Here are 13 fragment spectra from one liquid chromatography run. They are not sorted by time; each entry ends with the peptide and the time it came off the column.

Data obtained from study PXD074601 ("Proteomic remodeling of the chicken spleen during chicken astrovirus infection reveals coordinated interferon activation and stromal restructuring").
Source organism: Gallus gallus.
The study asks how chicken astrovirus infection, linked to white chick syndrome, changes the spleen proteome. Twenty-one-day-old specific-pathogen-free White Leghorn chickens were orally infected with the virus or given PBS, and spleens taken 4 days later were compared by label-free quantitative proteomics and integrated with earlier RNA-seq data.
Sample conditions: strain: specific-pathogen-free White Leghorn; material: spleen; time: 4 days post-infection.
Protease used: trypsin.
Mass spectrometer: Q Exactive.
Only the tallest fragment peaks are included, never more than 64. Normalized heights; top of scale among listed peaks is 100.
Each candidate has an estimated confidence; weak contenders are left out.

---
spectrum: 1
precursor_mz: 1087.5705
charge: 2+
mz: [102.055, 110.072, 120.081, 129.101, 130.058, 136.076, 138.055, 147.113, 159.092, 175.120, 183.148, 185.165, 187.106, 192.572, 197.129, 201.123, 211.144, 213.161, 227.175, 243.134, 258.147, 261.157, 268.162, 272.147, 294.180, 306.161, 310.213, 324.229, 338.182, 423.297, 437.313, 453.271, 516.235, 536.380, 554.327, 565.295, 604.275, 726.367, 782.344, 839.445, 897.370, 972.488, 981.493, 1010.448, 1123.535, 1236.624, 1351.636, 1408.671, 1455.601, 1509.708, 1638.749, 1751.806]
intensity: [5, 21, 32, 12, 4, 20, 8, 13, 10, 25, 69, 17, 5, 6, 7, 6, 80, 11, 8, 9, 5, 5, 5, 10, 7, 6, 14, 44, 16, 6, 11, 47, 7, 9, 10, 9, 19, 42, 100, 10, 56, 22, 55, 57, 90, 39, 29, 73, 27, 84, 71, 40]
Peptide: LVPLLETGDIIIDGGNSEYR (prob. 0.99)
Annotation:
Imm-E 102.055
Imm-Y 136.076
y1 175.120
internal PL-CO 183.148
a2 185.165
internal VP 197.129
internal PL 211.144
b2 213.161
internal LL 227.175
internal LE 243.134
b3 310.213
internal PLL 324.229
y2 338.182
b4 423.297
internal PLLE 453.271
b5 536.380
y7 782.344
y8 897.370
y18-H2O++ 972.488
y18++ 981.493
y9 1010.448
y10 1123.535
y11 1236.624
y12 1351.636
y13 1408.671
y14 1509.708
y15 1638.749
Elution time: 146.1 minutes

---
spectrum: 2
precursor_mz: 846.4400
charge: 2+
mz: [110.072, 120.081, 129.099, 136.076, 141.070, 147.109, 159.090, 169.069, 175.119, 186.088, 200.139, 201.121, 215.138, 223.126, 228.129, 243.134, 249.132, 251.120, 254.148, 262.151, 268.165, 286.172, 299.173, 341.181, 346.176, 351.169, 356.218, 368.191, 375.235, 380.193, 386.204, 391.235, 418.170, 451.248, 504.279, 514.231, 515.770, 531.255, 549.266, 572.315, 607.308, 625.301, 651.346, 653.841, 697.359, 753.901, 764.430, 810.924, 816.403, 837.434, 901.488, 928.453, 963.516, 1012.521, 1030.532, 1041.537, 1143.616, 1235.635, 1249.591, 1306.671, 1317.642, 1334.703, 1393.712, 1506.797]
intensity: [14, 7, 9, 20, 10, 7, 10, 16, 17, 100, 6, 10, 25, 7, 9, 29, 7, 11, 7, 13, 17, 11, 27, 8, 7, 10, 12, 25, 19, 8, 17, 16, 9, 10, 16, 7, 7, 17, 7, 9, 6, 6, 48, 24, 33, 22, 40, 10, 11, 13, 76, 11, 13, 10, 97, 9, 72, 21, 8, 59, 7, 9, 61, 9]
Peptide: ANLSYIEHIFEISR (prob. 0.99)
Annotation:
Imm-H 110.072
Imm-F 120.081
Imm-Y 136.076
y1 175.119
b2 186.088
y2 262.151
b3 299.173
b4-H2O 368.191
y3 375.235
internal IEH 380.193
b4 386.204
y7++ 451.248
y4 504.279
y8++ 515.770
b5-H2O 531.255
b5 549.266
y9++ 572.315
y5 651.346
y10++ 653.841
y11++ 697.359
y12++ 753.901
y6 764.430
y13++ 810.924
prec-H2O++ 837.434
y7 901.488
b8 928.453
y8-H2O 1012.521
y8 1030.532
b9 1041.537
y9 1143.616
y10 1306.671
b11 1317.642
y11 1393.712
y12 1506.797
Likely also present: EILVGDVGVTVTDPFK, 2+, precursor 844.96. Ions: b2 243.134, b3 356.218, y3 391.235, y5 607.308, y9 963.516
Elution time: 138.9 minutes

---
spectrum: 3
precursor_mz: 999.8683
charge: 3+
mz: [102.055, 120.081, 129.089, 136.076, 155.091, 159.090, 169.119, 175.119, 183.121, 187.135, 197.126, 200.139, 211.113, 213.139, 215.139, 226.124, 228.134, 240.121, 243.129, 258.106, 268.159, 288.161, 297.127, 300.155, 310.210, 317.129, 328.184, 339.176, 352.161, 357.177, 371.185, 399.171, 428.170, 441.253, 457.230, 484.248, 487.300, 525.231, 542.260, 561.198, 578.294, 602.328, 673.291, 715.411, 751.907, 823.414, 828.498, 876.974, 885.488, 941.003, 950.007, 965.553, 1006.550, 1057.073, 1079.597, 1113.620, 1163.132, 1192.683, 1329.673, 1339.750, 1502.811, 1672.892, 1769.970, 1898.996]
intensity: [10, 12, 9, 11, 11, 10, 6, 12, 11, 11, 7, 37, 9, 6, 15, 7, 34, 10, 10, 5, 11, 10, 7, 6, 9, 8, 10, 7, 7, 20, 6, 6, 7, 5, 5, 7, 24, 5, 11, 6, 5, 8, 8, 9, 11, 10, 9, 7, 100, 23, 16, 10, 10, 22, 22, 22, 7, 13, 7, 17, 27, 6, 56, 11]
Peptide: NLEQGMVLTIEPGIYFINHLLDQALR (prob. 0.99)
Annotation:
Imm-E 102.055
Imm-F 120.081
Imm-Y 136.076
y1 175.119
a2 200.139
internal LT 215.139
b2 228.134
internal EQ 258.106
internal QGM 317.129
b3 357.177
y4 487.300
b5-NH3 525.231
b5 542.260
internal PGIYF 578.294
y5 602.328
b6 673.291
y6 715.411
y12++ 751.907
y7 828.498
y15-NH3++ 876.974
y15++ 885.488
y16-H2O++ 941.003
y16++ 950.007
y8 965.553
y17++ 1006.550
y18++ 1057.073
y9 1079.597
y19++ 1113.620
y10 1192.683
y11 1339.750
y12 1502.811
y14 1672.892
y15 1769.970
y16 1898.996
Elution time: 172.2 minutes

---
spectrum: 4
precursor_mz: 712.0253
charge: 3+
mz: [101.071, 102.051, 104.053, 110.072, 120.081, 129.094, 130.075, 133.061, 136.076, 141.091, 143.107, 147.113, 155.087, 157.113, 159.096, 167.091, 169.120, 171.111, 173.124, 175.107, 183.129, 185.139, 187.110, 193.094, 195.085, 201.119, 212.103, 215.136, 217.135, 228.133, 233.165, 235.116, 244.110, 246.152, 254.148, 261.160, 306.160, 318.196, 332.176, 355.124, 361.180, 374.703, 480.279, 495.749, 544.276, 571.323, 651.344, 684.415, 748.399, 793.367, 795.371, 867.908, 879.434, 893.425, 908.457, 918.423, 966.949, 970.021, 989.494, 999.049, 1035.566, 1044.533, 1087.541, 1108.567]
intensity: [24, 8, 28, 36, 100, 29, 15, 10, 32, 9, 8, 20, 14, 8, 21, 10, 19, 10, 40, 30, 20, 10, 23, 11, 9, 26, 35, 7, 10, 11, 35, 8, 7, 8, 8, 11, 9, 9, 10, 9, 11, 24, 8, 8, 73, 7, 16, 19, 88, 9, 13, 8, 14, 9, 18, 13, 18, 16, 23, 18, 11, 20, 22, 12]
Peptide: VGPLGFLSTGDPNMPGNYGLK (prob. 0.99)
Annotation:
Imm-M 104.053
Imm-F 120.081
Imm-Y 136.076
y1 147.113
b3 254.148
y7++ 374.703
y4 480.279
b6 571.323
y6 651.344
b7 684.415
y7 748.399
y8 879.434
y19++ 989.494
b11 1044.533
Elution time: 138.3 minutes

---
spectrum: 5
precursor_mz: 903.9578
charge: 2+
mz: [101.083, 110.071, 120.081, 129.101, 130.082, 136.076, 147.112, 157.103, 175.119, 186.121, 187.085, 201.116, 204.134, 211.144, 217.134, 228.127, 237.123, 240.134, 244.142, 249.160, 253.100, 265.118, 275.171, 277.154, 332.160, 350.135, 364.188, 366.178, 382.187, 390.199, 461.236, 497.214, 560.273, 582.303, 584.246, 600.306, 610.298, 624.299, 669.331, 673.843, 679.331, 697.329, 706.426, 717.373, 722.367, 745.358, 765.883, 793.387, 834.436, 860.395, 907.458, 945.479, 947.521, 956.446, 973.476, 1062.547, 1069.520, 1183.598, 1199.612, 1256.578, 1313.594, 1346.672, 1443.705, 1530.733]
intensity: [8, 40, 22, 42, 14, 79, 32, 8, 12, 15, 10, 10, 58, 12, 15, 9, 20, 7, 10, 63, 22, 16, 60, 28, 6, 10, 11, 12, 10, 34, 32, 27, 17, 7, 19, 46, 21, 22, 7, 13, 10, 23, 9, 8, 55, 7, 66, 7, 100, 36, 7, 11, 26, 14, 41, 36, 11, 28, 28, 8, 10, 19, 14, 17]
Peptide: YISPFHDIPLYADAGK (prob. 0.99)
Annotation:
Imm-H 110.071
Imm-F 120.081
y1-H2O 129.101
Imm-Y 136.076
y1 147.112
y2 204.134
internal IP 211.144
a2 249.160
y3 275.171
b2 277.154
internal SPF 332.160
internal YAD 350.135
b3 364.188
internal HDI 366.178
internal PFH 382.187
y4 390.199
b4 461.236
internal PFHD 497.214
internal PLYAD 560.273
y11++ 600.306
internal PFHDI 610.298
y6 624.299
b11++ 673.843
a6 717.373
y13++ 722.367
b6 745.358
y14++ 765.883
b14-H2O++ 793.387
y8 834.436
b7 860.395
a8 945.479
y9 947.521
b8 973.476
y10 1062.547
y11 1199.612
b11 1346.672
Elution time: 116.0 minutes

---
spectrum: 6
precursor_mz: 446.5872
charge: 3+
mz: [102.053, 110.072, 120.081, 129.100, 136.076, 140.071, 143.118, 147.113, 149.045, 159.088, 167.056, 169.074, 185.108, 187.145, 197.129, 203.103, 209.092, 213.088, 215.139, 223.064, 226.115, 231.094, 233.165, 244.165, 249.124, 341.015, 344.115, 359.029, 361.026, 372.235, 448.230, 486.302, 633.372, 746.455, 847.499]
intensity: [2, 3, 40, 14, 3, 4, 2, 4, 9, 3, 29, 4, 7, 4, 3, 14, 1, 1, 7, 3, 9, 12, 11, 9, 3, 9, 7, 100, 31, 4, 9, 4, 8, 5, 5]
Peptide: TEIFTLFNKPK (prob. 0.99)
Annotation:
Imm-F 120.081
y1 147.113
a2 203.103
b2-H2O 213.088
b2 231.094
y2 244.165
y4 486.302
y5 633.372
y6 746.455
y7 847.499
Elution time: 100.7 minutes

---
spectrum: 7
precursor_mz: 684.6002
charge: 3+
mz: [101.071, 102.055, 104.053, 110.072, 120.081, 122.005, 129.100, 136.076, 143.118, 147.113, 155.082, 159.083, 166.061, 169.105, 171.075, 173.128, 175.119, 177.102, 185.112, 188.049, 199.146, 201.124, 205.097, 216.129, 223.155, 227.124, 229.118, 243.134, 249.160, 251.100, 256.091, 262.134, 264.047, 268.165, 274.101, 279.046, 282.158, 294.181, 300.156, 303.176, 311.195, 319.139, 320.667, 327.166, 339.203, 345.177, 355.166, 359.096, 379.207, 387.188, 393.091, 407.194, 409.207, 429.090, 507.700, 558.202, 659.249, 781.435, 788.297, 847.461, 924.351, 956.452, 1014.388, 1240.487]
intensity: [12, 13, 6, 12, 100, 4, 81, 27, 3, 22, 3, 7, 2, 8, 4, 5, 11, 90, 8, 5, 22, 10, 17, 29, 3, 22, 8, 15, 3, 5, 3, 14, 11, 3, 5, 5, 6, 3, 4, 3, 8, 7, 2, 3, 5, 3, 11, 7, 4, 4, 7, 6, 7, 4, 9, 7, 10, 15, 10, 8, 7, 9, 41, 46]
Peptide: GFNC(+45.99)ESKPEPEETC(+45.99)FDK (prob. 0.99)
Annotation:
Imm-E 102.055
Imm-F 120.081
y1 147.113
a2 177.102
b2 205.097
internal NC(+45.99) 264.047
internal C(+45.99)E 279.046
b3 319.139
internal ESK-H2O 327.166
internal ESK 345.177
internal NC(+45.99)E 393.091
y3 409.207
y8++ 507.700
y4 558.202
y5 659.249
y6 788.297
y15++ 924.351
y8 1014.388
y10 1240.487
Elution time: 92.7 minutes

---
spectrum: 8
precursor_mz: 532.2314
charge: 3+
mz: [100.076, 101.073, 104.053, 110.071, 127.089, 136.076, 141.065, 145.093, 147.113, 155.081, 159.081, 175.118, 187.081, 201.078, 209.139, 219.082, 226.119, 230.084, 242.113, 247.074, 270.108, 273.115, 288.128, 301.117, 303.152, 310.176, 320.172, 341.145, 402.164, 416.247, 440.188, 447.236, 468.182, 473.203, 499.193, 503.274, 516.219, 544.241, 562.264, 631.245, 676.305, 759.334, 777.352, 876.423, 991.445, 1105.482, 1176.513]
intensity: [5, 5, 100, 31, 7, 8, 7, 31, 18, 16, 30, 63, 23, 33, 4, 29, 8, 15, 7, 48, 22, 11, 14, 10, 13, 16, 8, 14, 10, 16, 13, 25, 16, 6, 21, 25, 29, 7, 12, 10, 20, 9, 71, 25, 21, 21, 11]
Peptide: MDATANDVTNDHYK (prob. 0.99)
Annotation:
Imm-M 104.053
Imm-H 110.071
Imm-Y 136.076
y1 147.113
a2 219.082
b2 247.074
y2 310.176
internal TAND 402.164
y3 447.236
internal TNDH 468.182
y4-H2O 544.241
y4 562.264
y5 676.305
y6-H2O 759.334
y6 777.352
y7 876.423
y8 991.445
y9 1105.482
y10 1176.513
Elution time: 36.5 minutes

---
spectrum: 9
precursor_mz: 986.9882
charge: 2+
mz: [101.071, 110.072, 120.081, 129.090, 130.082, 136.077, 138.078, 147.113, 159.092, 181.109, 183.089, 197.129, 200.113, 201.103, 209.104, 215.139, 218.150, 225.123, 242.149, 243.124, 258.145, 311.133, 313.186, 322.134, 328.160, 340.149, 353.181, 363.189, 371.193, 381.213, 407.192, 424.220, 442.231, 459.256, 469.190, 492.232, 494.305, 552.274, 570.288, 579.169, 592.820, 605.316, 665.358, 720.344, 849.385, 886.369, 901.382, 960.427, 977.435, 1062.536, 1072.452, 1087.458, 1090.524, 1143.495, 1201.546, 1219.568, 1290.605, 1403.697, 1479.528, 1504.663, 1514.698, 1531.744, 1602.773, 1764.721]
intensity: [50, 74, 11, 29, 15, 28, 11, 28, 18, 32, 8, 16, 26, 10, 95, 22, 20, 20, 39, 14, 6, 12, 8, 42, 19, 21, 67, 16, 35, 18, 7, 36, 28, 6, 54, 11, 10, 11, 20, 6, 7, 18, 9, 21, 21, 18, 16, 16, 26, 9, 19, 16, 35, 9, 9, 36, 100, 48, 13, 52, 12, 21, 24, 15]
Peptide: ELQAQIAELQEDLESEK (prob. 0.99)
Annotation:
Imm-Q 101.071
y1 147.113
a2 215.139
b2-H2O 225.123
internal LQ 242.149
y2-H2O 258.145
internal LQA 313.186
internal QAQ 328.160
b3-H2O 353.181
y3 363.189
b3 371.193
b4-H2O 424.220
b4 442.231
y4 492.232
b5-H2O 552.274
b5 570.288
y5 605.316
b6-H2O 665.358
y6 720.344
y7 849.385
y8-NH3 960.427
y8 977.435
y9 1090.524
y10-H2O 1201.546
y10 1219.568
y11 1290.605
y12 1403.697
y13-NH3 1514.698
y13 1531.744
y14 1602.773
Elution time: 131.7 minutes

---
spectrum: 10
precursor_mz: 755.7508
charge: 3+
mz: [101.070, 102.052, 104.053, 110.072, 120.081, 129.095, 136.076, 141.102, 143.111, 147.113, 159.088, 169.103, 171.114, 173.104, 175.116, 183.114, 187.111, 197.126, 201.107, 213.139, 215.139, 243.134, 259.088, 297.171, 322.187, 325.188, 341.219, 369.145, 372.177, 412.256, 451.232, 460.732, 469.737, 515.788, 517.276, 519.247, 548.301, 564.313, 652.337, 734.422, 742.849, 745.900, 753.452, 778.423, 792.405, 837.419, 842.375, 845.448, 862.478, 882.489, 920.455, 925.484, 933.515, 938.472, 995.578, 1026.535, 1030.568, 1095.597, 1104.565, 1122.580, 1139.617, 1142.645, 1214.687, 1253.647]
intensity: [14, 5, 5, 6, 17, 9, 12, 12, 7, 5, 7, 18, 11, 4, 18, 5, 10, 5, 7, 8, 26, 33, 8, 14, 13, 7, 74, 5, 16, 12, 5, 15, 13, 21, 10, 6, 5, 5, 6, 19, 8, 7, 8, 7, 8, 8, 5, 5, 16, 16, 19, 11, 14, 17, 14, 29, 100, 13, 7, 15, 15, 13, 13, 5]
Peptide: GPGLGAAQGQTIALPAQGLIEFR (prob. 0.99)
Annotation:
Imm-Q 101.070
Imm-F 120.081
y1 175.116
y2 322.187
b4 325.188
internal QGLI 412.256
y3 451.232
y9++ 515.788
y4 564.313
b8 652.337
y6 734.422
b10 837.419
y7-NH3 845.448
y7 862.478
b11-H2O 920.455
y8 933.515
b11 938.472
y9 1030.568
y22-H2O++ 1095.597
b13-H2O 1104.565
b13 1122.580
y11 1214.687
Elution time: 139.1 minutes

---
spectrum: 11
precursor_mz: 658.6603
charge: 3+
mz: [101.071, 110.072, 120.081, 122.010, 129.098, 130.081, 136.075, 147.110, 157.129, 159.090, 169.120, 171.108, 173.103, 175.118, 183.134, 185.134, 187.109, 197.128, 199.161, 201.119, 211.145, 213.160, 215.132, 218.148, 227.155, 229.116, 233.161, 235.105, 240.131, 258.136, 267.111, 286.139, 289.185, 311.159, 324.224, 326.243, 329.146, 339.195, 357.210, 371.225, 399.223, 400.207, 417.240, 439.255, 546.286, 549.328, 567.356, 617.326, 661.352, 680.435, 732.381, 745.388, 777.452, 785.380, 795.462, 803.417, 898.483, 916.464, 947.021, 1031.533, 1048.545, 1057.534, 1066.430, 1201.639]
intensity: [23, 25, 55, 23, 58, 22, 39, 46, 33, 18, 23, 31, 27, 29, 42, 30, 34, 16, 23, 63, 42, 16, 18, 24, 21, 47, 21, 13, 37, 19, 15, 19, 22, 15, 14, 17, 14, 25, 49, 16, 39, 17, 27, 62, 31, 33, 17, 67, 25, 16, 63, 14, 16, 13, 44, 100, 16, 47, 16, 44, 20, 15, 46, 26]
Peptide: EKVPLIDLC(+45.99)DGQAEQAAK (prob. 0.99)
Annotation:
Imm-Q 101.071
y1 147.110
y2 218.148
b2-H2O 240.131
y3 289.185
internal QAE 329.146
b3 357.210
y4 417.240
internal PLID 439.255
y5 546.286
b5 567.356
y6 617.326
b6 680.435
y7 745.388
b7-H2O 777.452
y8-NH3 785.380
b7 795.462
b9 1057.534
y10 1066.430
Elution time: 121.7 minutes

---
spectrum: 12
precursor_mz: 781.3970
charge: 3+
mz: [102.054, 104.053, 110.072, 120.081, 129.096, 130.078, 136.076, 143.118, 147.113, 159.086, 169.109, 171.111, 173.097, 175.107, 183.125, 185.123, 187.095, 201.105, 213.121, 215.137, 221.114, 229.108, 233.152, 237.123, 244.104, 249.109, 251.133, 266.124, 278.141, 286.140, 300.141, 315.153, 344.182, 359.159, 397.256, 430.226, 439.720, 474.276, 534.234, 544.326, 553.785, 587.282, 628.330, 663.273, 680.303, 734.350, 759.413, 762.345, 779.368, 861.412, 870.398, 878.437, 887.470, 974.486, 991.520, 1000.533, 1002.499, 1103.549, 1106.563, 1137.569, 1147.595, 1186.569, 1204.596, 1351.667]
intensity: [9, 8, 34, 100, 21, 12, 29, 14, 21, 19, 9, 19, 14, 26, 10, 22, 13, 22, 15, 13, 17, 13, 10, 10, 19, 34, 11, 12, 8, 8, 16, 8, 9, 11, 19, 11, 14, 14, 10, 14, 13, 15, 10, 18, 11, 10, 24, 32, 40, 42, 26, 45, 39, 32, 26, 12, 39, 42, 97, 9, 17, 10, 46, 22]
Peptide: QHLGDEVVLFTTDGASQFHLK (prob. 0.99)
Annotation:
Imm-E 102.054
Imm-H 110.072
Imm-F 120.081
internal LG-CO 143.118
y1 147.113
internal LG 171.111
b2 266.124
internal LGD 286.140
y3 397.256
b8++ 439.720
b5-NH3 534.234
y4 544.326
b6-NH3 663.273
b6 680.303
y6 759.413
b7-NH3 762.345
b7 779.368
b8-NH3 861.412
b8 878.437
y8 887.470
b9-NH3 974.486
b9 991.520
y9 1002.499
y10 1103.549
y11 1204.596
y12 1351.667
Elution time: 122.4 minutes

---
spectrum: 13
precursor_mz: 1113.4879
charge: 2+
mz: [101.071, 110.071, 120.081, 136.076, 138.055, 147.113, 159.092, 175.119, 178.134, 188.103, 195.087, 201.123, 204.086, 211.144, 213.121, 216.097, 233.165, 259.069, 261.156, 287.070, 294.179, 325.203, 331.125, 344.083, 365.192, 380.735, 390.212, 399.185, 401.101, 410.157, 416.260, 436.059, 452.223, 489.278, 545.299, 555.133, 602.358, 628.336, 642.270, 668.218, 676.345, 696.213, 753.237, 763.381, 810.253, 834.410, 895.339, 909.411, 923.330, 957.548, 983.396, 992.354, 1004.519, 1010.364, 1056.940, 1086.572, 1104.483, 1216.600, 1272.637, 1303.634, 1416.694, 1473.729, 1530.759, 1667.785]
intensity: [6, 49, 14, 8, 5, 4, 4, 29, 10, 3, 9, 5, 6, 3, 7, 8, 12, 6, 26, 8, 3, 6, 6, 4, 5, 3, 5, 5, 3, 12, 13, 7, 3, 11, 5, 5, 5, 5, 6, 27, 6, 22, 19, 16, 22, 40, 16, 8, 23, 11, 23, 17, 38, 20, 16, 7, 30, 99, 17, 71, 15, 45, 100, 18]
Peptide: IFC(+45.99)C(+45.99)HGGLSPDLQSMEQIR (prob. 0.99)
Annotation:
Imm-Q 101.071
Imm-H 110.071
Imm-F 120.081
y1 175.119
internal HG 195.087
internal LS 201.123
a2 233.165
b2 261.156
internal C(+45.99)HG 344.083
internal HGGL 365.192
b3 410.157
y3 416.260
internal C(+45.99)C(+45.99)H 436.059
y4 545.299
a5 668.218
y5 676.345
b5 696.213
b6 753.237
y6 763.381
b7 810.253
y15++ 834.410
a8 895.339
b8 923.330
y17++ 983.396
b9-H2O 992.354
y8 1004.519
b9 1010.364
y18++ 1056.940
prec-H2O++ 1104.483
y10 1216.600
y11 1303.634
y12 1416.694
y13 1473.729
y14 1530.759
y15 1667.785
Likely also present: QSDINTC(+45.99)FGEEGANLIVQSR, 2+, precursor 1114.01. Ions: b2 216.097, b3 331.125, y4 489.278, y5 602.358, y9 957.548
Elution time: 133.7 minutes